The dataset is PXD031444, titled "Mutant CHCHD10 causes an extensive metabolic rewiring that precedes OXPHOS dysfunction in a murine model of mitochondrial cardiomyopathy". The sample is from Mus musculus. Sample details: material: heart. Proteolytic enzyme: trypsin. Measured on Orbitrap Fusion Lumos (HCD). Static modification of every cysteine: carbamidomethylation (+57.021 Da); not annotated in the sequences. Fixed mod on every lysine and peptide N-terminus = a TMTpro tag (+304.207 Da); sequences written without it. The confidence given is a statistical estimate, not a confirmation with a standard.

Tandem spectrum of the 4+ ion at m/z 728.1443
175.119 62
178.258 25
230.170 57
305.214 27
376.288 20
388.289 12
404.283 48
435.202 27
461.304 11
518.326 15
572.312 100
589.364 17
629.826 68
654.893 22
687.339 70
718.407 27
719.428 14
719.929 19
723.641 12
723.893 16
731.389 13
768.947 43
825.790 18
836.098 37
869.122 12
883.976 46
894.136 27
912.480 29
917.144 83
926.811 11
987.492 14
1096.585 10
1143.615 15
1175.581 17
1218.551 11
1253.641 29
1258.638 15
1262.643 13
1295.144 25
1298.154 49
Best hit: VGGAEGTKLDDDFKEMER
Assignment confidence: 99%
Modifications: only the fixed ones
Theoretical neutral mass: 2908.5422 Da
Precursor mass error: +2.0 ppm
Share of listed intensity explained: 67%
Backbone bonds with an ion: 11 of 17
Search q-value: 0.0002
Taxon: Mus musculus
Precursor neutral mass: 2908.548 Da
Order not shown by the fragments: G6-K8, L9-D10, F13-E15, M16-E17
Peak annotations: y1 (175.12) | whole tag (305.21) | a1 (376.29) | b1 (404.28) | y3 (435.20) | b2 (461.30) | b3 (518.33) | y6^2 (572.31) | b4 (589.36) | y7^2 (629.83) | b8^2 (654.89) | y8^2 (687.34) | b5 (718.41) | precursor-H2O^4 (723.64) | precursor-NH3^4 (723.89) | y13^3 (731.39) | b10^2 (768.95) | b15^3 (825.79) | y17^3 (836.10) | b12^2 (883.98) | b17^3 (912.48) | y13^2 (1096.59) | y6 (1143.62) | y17^2 (1253.64) | y7 (1258.64)